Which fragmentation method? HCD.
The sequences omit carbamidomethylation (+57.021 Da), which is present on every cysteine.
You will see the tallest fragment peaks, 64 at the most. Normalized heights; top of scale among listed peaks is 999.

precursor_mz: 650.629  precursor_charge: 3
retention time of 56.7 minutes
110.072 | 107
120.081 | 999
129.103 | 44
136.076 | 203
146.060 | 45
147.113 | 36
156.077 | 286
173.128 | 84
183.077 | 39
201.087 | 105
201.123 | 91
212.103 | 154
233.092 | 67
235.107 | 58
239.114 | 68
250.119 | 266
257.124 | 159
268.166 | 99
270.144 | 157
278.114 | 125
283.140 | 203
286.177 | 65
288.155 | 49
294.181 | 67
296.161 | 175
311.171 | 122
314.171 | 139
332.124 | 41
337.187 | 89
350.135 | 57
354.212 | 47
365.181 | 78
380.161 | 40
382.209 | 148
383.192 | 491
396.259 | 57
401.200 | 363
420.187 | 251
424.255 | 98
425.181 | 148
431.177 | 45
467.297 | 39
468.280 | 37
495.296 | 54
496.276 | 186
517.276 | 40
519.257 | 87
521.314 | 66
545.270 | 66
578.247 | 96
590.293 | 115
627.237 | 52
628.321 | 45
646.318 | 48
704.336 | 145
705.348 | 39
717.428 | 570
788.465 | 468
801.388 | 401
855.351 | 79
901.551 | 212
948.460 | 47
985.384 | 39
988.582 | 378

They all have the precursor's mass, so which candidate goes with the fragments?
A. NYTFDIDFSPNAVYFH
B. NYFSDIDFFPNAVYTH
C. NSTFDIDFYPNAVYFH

B = NYFSDIDFFPNAVYTH. Tally of matched b and y ions: 3 for A, 13 for B and 2 for C.

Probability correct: 99%
Interpreted peaks: 110.072 (Imm-H), 120.081 (Imm-F), 136.076 (Imm-Y), 156.077 (y1), 212.103 (int. PN), 235.107 (int. FS), 239.114 (y2-18), 250.119 (a2), 257.124 (y2), 278.114 (b2), 283.140 (int. PNA), 332.124 (int. FSD-18), 350.135 (int. FSD), 382.209 (int. PNAV), 401.200 (y7(2+)), 420.187 (y3), 425.181 (b3), 431.177 (int. SDID), 519.257 (y4), 545.270 (int. PNAVY), 590.293 (y5), 627.237 (b5), 646.318 (int. PNAVYT), 704.336 (y6), 801.388 (y7), 855.351 (b7), 948.460 (y8)